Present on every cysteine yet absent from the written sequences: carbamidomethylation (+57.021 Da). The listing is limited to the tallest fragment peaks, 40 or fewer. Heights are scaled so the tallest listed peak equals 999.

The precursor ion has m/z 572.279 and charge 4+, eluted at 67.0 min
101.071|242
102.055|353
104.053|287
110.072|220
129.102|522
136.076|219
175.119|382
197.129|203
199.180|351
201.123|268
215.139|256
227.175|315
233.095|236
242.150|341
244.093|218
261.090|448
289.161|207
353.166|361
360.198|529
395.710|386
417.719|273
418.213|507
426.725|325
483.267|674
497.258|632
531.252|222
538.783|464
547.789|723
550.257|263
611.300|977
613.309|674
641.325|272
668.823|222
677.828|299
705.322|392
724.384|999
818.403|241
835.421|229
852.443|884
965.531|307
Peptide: KKM[Oxidation]EGDLNEMEIQLNHANR, 0.99
Monoisotopic mass: 2285.0892 Da
Intensity explained: 84%
Bond coverage: 14 of 18
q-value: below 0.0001
Peak labels: y1 = 175.12, y2 = 289.16, y3 = 360.20, y4 = 497.26, y5 = 611.30, y6 = 724.38, y7 = 852.44, y7++ = 426.73, y8 = 965.53, y8++ = 483.27, y9++ = 547.79, y10++ = 613.31, y11++ = 677.83, b2++ = 129.10, b6 = 705.32, b6++ = 353.17, b7 = 818.40, b9++ = 531.25, y7-NH3 = 835.42, y7-NH3++ = 418.21, y9-H2O++ = 538.78, y11-H2O++ = 668.82, b6-CH4SO = 641.33, int EM-CO = 233.10, int IQ = 242.15, int NE = 244.09, int EM = 261.09, immonium Q = 101.07, immonium E = 102.06, immonium M = 104.05, immonium H = 110.07

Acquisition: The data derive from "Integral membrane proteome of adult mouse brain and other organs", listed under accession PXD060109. Sample from Mus musculus. The proteins were cleaved with trypsin.